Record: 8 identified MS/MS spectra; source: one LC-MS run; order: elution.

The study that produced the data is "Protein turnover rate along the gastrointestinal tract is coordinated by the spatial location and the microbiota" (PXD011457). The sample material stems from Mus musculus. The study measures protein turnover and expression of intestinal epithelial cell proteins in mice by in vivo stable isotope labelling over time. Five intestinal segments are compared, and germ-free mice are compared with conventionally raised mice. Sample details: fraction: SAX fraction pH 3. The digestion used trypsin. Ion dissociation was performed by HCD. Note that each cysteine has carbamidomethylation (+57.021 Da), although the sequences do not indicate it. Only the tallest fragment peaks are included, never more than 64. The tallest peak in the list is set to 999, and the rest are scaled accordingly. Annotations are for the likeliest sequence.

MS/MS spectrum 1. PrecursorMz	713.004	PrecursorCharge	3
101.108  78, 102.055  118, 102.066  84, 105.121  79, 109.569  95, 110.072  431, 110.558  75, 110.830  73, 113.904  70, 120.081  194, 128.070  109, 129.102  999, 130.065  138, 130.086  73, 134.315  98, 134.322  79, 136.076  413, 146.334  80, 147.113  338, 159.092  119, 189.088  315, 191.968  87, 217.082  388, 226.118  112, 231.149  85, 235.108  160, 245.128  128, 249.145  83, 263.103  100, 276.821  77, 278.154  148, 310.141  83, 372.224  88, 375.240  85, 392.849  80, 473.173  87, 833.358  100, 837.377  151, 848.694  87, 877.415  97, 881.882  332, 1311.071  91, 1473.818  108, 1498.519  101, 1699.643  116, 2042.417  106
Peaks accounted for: y1 +K (147.113), y2 +M (278.154), y7 (837.377), y14^2 (833.358), y15^2 +P (881.882), b3 +KVF (375.240), y1-18 (129.102), y1-17 (130.086), y5-17^2 (310.141), a1 (101.108), int. PDEM (473.173), E immonium (102.055), F immonium (120.081)
Putative peptide: KVFPPDEMEQVSNKDDMK, 0.90
Modifications: none; Order not fixed by the main ion series: K1-F3, P5-V11, S12-D16

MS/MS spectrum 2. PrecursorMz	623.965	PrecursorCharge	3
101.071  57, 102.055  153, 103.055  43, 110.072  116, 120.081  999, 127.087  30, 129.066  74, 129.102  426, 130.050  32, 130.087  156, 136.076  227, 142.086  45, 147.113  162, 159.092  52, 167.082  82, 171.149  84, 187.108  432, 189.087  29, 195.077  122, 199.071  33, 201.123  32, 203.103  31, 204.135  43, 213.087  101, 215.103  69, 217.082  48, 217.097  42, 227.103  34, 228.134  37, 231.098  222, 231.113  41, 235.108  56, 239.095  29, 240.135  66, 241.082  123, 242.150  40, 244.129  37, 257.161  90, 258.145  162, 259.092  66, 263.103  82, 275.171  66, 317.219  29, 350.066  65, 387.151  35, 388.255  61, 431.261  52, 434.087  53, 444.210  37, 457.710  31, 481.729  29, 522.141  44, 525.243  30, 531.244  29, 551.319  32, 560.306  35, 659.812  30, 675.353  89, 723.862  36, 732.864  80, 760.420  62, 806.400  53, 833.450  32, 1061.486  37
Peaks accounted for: y1 +K (147.113), y2 +Q (275.171), y3 +L (388.255), y4 +Y (551.319), y8^2 (560.306), y10^2 +TE (675.353), y11^2 +D (732.864), y12^2 +F (806.400), b2 +EE (259.092), y1-18 (129.102), y1-17 (130.087), y2-18 (257.161), y2-17 (258.145), y11-18^2 (723.862), b2-18 (241.082), a1 (102.055), a2 (231.098), int. DT-28 (189.087), int. DT-18 (199.071), int. DT (217.082), int. FD-28 (235.108), int. LQ (242.150), int. FD (263.103), Q immonium (101.071), H immonium (110.072), F immonium (120.081), Y immonium (136.076)
Putative peptide: EEFDTEFQRHYLQK, 0.99
Modifications: none; Order not fixed by the main ion series: T5-E6, F7-H10
Apparently also in the isolation window: DVDGVTDINLGK (2+, m/z 623.32): y2 (204.135), b2 (215.103), y3 (317.219), b4 (387.151), y4 (431.261), y7 (760.420)

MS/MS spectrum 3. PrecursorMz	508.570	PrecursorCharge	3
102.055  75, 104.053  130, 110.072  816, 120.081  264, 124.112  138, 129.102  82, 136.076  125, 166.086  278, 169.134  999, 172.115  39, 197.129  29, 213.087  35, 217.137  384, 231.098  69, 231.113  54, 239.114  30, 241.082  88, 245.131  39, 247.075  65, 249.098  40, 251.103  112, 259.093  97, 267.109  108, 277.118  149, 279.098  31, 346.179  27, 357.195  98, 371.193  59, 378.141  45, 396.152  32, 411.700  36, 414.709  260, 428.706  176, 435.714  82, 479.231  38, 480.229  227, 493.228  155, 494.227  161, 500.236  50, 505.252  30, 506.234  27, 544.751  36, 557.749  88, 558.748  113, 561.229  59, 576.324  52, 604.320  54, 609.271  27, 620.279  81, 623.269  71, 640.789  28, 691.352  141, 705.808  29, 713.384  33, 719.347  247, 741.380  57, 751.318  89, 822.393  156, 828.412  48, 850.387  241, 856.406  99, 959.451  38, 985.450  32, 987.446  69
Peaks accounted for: y1 +F (166.086), y4 +HEE (561.229), y11^2 (705.808), b2 +LM (245.131), y2-18 (277.118), a2 (217.137), int. HEE-18 (378.141), int. HEE (396.152), int. YARN (505.252), int. DYAR (506.234), E immonium (102.055), M immonium (104.053), H immonium (110.072), F immonium (120.081), Y immonium (136.076)
Putative peptide: LMDYARNVHEEF, 0.90
Modifications: none; Order not fixed by the main ion series: D3-V8, H9-E11

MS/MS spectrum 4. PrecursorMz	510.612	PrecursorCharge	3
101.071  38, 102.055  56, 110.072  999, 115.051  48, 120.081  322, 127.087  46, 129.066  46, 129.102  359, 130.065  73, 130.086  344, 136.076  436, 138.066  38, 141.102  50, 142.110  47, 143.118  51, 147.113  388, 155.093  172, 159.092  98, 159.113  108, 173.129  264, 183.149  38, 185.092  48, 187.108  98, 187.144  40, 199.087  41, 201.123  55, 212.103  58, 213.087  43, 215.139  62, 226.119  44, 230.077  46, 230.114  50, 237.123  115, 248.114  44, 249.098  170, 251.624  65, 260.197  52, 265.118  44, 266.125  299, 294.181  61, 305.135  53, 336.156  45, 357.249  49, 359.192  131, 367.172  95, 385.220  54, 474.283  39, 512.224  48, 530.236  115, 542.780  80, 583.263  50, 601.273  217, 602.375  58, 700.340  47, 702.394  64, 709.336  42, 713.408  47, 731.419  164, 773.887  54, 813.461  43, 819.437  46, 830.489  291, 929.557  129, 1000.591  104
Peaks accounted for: y1 +K (147.113), y2 +L (260.197), y4 +RW (602.375), y5 +E (731.419), y6 +V (830.489), y7 +V (929.557), y8 +A (1000.591), b2 +HQ (266.125), b3 +T (367.172), b4 +Y (530.236), b5 +A (601.273), b6 +V (700.340), b9^2 +VER (542.780), y1-18 (129.102), y1-17 (130.086), y5-18 (713.408), y6-17 (813.461), b2-18 (248.114), b2-17 (249.098), b4-18 (512.224), b5-18 (583.263), int. QT-18 (212.103), int. QT (230.114), int. TY-28 (237.123), int. TY (265.118), int. TYA (336.156), int. VER (385.220), Q immonium (101.071), E immonium (102.055), H immonium (110.072), Y immonium (136.076), W immonium (159.092)
Putative peptide: HQTYAVVERWLK, 0.99
Modifications: none; Order not fixed by the main ion series: H1-Q2

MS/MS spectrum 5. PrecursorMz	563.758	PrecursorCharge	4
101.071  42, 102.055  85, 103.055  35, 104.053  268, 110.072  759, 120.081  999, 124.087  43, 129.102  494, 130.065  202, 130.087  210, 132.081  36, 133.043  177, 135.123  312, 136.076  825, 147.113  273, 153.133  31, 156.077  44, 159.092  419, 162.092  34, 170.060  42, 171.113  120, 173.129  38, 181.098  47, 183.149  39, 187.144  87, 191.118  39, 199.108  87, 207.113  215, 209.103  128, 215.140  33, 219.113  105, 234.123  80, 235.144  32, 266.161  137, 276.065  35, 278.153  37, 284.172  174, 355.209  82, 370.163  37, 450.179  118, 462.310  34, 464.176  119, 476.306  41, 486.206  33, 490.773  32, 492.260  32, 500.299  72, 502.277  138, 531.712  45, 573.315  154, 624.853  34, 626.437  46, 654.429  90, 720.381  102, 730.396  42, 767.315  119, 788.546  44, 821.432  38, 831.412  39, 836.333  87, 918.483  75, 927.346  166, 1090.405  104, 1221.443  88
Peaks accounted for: y1 +K (147.113), y2 +H (284.172), y3 +A (355.209), y4 +F (502.277), y5 +A (573.315), y6 +F (720.381), y7 +T (821.432), y8 +P (918.483), b2 +CD (276.065), b6 (767.315), b7 +C (927.346), b7^2 (464.176), b8 +Y (1090.405), b9 +M (1221.443), y1-18 (129.102), y1-17 (130.087), y2-18 (266.161), a1 (133.043), int. PT-28 (171.113), int. PT-18 (181.098), int. FA-28 (191.118), int. PT (199.108), int. AH (209.103), int. FA (219.113), int. ARTY (492.260), M immonium (104.053), H immonium (110.072), F immonium (120.081), Y immonium (136.076)
Putative peptide: CDARTYCYMLPTFAFAHK, 0.99
Modifications: only the fixed ones; Order not fixed by the main ion series: C1-D2, A3-Y6

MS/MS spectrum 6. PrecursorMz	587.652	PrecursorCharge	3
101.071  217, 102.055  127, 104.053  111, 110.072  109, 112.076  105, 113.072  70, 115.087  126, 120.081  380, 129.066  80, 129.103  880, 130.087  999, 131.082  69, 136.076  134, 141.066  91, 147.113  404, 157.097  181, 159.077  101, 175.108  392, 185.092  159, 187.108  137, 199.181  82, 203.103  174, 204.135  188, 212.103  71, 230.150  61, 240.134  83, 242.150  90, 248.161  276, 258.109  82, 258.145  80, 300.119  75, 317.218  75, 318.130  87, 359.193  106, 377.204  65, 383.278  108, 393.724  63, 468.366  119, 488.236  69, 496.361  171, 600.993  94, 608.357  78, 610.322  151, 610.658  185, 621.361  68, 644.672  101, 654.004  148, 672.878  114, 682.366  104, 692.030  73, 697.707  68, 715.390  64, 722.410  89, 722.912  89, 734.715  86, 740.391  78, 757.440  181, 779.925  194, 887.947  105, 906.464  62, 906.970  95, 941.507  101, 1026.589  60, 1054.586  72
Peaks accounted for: y1 +K (147.113), y2 +T (248.161), y3 +E (377.204), y11^2 (608.357), y12^2 +E (672.878), y13^2 +V (722.410), y14^2 +D (779.925), b2 +TT (203.103), b3 +D (318.130), y1-18 (129.103), y1-17 (130.087), y2-18 (230.150), y3-18 (359.193), y4-17 (488.236), b2-18 (185.092), b3-18 (300.119), a2 (175.108), Q immonium (101.071), E immonium (102.055), y13^2 13C (722.912)
Putative peptide: TTDVEGRLSALLQETK, 0.90
Modifications: none; Order not fixed by the main ion series: G6-Q13

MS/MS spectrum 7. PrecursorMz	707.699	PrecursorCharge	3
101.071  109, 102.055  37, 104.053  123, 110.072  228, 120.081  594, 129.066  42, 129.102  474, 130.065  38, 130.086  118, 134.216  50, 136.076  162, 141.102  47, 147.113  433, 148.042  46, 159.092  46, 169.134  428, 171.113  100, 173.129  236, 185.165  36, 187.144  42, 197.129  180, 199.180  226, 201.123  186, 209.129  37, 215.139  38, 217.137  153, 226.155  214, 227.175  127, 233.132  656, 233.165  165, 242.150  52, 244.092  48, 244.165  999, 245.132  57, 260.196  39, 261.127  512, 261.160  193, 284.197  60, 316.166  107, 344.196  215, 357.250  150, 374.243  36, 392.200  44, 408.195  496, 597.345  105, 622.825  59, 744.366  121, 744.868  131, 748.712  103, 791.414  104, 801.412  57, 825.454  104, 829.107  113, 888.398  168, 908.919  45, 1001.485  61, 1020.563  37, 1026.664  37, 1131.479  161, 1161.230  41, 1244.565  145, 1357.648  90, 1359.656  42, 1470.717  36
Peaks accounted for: y1 +K (147.113), y2 +P (244.165), y3 +L (357.250), y11^2 (622.825), y12 +D (1359.656), y14^2 +GA (744.366), b2 +M[Oxidation]L (261.127), b3 +F (408.195), y1-18 (129.102), y1-17 (130.086), y2-18 (226.155), b2-64 (197.129), b3-64 (344.196), a2 (233.132), int. GA (129.066), int. LG (171.113), int. IT-28 (187.144), int. LL-28 (199.180), int. IT (215.139), int. LL (227.175), int. LF-28 (233.165), int. LGA (242.150), int. QD (244.092), int. LF (261.160), int. LLG (284.197), int. LFL (374.243), Q immonium (101.071), M immonium (104.053), F immonium (120.081), y14^2 13C (744.868)
Putative peptide: M[Oxidation]LFLLGADGGCITRQDLPK, 0.90
Modifications: oxidation on M1; Order not fixed by the main ion series: M1-L2, G6-A7, G9-D16

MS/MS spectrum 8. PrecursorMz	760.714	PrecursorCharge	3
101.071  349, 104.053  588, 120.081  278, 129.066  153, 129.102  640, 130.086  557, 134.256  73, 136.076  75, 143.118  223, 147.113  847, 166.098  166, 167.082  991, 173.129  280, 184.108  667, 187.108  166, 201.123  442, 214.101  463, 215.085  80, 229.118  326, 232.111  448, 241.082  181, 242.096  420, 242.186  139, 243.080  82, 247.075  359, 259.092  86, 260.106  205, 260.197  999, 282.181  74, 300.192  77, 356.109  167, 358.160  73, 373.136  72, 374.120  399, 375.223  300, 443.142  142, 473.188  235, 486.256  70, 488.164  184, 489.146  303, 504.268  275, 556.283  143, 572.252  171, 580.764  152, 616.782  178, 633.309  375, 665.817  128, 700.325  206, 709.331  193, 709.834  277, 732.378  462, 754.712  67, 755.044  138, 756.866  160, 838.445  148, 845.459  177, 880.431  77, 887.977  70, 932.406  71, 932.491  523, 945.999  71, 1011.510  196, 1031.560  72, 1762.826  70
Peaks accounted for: y1 +K (147.113), y2 +L (260.197), y3 +D (375.223), y4 +E (504.268), y5 +E (633.309), y6 +V (732.378), y7 +I (845.459), y8 +S (932.491), y9 +V (1031.560), y15^2 (838.445), y16^2 +V (887.977), b2 +QM (260.106), y1-18 (129.102), y1-17 (130.086), y2-18 (242.186), y4-18 (486.256), b2-18 (242.096), b2-17 (243.080), b3-18 (373.136), b3-17 (374.120), b4-18 (488.164), b4-17 (489.146), b10-18^2 (580.764), b12-18^2 (665.817), b13-18^2 (709.331), a1 (101.071), a2 (232.111), p-18^3 (754.712), int. SI-28 (173.129), int. VS (187.108), int. SI (201.123), int. VE (229.118), int. EE-18 (241.082), int. MD (247.075), int. EE (259.092), int. VSI-18 (282.181), int. VSI (300.192), int. VEE (358.160), int. VEED (473.188), M immonium (104.053), b13-18^2 13C (709.834), p-18^3 13C (755.044)
Putative peptide: QMMDVSRTQTAVSIVEEDLK, 0.99
Modifications: none; Order not fixed by the main ion series: Q1-M2, M3-D4, S6-A11